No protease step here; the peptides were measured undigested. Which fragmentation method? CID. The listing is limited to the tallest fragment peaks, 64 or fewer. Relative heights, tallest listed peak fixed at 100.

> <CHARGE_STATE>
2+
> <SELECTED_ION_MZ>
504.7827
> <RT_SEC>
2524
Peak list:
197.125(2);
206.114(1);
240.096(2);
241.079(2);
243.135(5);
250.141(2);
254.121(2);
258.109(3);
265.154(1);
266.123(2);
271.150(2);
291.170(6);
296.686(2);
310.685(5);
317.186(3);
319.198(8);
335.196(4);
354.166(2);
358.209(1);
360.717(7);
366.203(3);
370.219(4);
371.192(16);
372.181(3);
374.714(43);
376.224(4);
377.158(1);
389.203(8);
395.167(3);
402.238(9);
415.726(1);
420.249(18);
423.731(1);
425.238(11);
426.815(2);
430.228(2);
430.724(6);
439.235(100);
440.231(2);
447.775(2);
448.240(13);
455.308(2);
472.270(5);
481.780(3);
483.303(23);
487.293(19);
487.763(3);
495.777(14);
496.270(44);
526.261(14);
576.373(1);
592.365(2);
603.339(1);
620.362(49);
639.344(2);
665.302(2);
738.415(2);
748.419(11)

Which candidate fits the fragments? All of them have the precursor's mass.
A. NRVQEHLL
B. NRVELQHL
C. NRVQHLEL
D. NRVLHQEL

D = NRVLHQEL.

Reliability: 99%
Peak labels:
389.203  y3
526.261  y4
639.344  y5
738.415  y6
271.150  b2
370.219  b3
483.303  b4
620.362  b5
310.685  b5++
748.419  b6
374.714  b6++
439.235  b7++
243.135  y2-H2O
371.192  y3-H2O
254.121  b2-NH3
603.339  b5-NH3
366.203  b6-NH3++
430.228  b7-H2O++
430.724  b7-NH3++
455.308  a4
592.365  a5
495.777  p-H2O++
496.270  p-NH3++
240.096  int. QE-H2O
258.109  int. QE
266.123  int. HQ
377.158  int. HQE-H2O
395.167  int. HQE